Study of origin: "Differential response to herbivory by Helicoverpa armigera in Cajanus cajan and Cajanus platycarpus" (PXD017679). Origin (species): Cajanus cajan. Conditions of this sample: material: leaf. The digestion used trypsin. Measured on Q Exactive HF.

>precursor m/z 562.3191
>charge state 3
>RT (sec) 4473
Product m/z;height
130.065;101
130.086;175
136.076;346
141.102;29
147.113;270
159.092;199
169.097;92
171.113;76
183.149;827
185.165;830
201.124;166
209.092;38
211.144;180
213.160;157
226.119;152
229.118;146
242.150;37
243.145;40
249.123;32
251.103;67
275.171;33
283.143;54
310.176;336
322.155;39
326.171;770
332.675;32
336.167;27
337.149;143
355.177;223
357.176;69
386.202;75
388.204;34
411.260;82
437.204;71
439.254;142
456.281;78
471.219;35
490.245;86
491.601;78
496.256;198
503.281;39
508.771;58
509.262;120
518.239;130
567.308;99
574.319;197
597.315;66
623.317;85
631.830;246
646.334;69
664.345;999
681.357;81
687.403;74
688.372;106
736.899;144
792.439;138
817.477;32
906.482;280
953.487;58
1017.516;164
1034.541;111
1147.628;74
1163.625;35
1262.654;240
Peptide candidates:
- LVPIDLQNKPAWYK (prob. 0.99)
Molecular formula: C81H125N19O20
Monoisotopic mass: 1683.9348 Da
Precursor mass error: +0.4 ppm
Cleavages seen: 11 of 13
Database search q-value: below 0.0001
From protein: glutathione transferase (KK1_010067, A0A151TUS7)
Protein positions: 71-84
Organism: Cajanus cajan
Precursor neutral mass: 1683.935 Da
Fragment annotation: 130.086 = y(1)-NH3+, 136.076 = imm. Y, 141.102 = int. PA-CO, 147.113 = y(1)+, 159.092 = imm. W, 169.097 = int. PA, 183.149 = int. PI-CO, 185.165 = a(2)+, 201.124 = int. ID-CO, 211.144 = int. PI, 213.160 = b(2)+, 229.118 = int. ID, 242.150 = int. LQ, 243.145 = int. NK, 310.176 = y(2)+, 326.171 = int. PID, 332.675 = y(5)++, 355.177 = int. PAW, 357.176 = int. DLQ, 439.254 = int. PIDL, 471.219 = int. DLQN, 491.601 = y(12)+++, 496.256 = y(3)+, 509.262 = y(8)-NH3++, 518.239 = int. PAWY, 574.319 = y(9)++, 623.317 = y(10)-NH3++, 631.830 = y(10)++, 664.345 = y(5)+, 681.357 = int. PIDLQN, 688.372 = y(11)++, 736.899 = y(12)++, 792.439 = y(6)+, 906.482 = y(7)+, 1017.516 = y(8)-NH3+, 1034.541 = y(8)+, 1147.628 = y(9)+, 1262.654 = y(10)+